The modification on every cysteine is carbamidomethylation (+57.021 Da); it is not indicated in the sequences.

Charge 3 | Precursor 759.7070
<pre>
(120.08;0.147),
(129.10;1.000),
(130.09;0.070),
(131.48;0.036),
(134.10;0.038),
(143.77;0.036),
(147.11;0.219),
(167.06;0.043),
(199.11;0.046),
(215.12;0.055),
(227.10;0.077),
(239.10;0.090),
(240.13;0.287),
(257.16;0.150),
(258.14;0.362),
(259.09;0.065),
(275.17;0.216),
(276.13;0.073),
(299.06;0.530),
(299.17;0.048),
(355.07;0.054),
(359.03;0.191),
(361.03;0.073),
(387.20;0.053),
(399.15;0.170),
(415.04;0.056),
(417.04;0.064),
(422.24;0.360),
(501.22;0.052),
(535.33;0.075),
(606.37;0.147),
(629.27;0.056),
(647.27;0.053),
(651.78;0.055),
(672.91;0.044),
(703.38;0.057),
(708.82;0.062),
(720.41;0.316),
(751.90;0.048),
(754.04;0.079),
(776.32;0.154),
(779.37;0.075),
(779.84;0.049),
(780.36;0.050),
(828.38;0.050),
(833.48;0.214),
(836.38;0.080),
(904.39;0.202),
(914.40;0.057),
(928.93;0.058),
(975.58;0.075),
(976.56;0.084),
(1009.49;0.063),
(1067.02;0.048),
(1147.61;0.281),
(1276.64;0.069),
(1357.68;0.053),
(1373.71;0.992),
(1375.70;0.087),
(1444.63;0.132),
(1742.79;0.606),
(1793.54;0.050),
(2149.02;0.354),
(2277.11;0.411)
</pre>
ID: KMEEEEKPEGDAALNALFQK 99%
Modified residues: none | Calculated monoisotopic mass: 2276.0995 Da | Share of listed intensity explained: 75% | Bonds covered: 15 of 19 | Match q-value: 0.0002 | Precursor neutral mass: 2276.099 Da | Residues whose order the peaks leave open: G10-D11
Ions assigned: 120.08 (F immonium) | 129.10 (y1-18) | 130.09 (y1-17) | 147.11 (y1) | 199.11 (internal-PE-28) | 227.10 (internal-PE) | 257.16 (y2-18) | 258.14 (y2-17) | 275.17 (y2) | 276.13 (internal-FQ) | 299.17 (internal-ALN) | 399.15 (internal-PEGD) | 422.24 (y3) | 535.33 (y4) | 606.37 (y5) | 629.27 (b5-18) | 647.27 (b5) | 651.78 (b11^2) | 703.38 (y6-17) | 720.41 (y6) | 754.04 (prec-17^3) | 776.32 (b6) | 779.37 (b14^2) | 833.48 (y7) | 836.38 (b15^2) | 904.39 (b7) | 975.58 (y9) | 1009.49 (y18^2) | 1147.61 (y11) | 1276.64 (y12) | 1373.71 (y13) | 1444.63 (b13) | 1742.79 (b16) | 2149.02 (y19) | 2277.11 (prec)

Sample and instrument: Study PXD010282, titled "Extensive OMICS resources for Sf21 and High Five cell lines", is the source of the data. Organisms in this study: Spodoptera frugiperda and Trichoplusia ni. Experimental condition: strain: High Five; material: cells; extract: tryptic peptides, high pH reversed-phase prefractionated; method: MaxQuant Andromeda peak list, HCD FTMS. The proteins had been digested by trypsin. The software merged each recognised isotope cluster into one peak at charge 1.